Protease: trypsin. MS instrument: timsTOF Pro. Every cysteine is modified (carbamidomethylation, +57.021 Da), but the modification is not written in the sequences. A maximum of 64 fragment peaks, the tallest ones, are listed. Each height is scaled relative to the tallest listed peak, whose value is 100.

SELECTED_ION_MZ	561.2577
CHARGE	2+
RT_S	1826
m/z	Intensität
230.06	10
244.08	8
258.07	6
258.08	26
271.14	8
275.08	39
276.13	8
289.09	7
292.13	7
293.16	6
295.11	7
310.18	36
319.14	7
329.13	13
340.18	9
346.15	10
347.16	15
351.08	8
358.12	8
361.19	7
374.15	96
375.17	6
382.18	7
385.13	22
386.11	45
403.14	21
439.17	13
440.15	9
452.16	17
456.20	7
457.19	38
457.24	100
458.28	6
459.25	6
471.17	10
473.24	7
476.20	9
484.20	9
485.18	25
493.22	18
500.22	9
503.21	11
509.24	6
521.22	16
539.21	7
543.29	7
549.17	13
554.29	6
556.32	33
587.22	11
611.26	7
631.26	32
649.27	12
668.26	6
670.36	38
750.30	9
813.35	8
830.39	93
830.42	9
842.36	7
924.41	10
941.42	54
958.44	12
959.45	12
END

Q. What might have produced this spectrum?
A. YQCNVFYK (firm, 99%)

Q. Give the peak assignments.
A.
310.18 y2
457.24 y3
556.32 y4
670.36 y5
830.39 y6
958.44 y7
292.13 b2
452.16 b3
813.35 y6-NH3
941.42 y7-NH3
549.17 b4-NH3
361.19 internal-NVF
374.15 internal-CNV
403.14 internal-QCN
521.22 internal-CNVF
959.45 y7 isotope

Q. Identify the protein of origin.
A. Complement factor H-like (LOC116046164, A0A8C9X811, Sander lucioperca), residues 275 to 282.

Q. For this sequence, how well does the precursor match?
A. The deviation from the calculated m/z of 561.2579 is -0.3 ppm.

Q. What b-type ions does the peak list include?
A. b2 and b3.

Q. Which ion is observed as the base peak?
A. m/z 457.24 is labelled y3, which refers to the last 3 residues (FYK), charge 1+.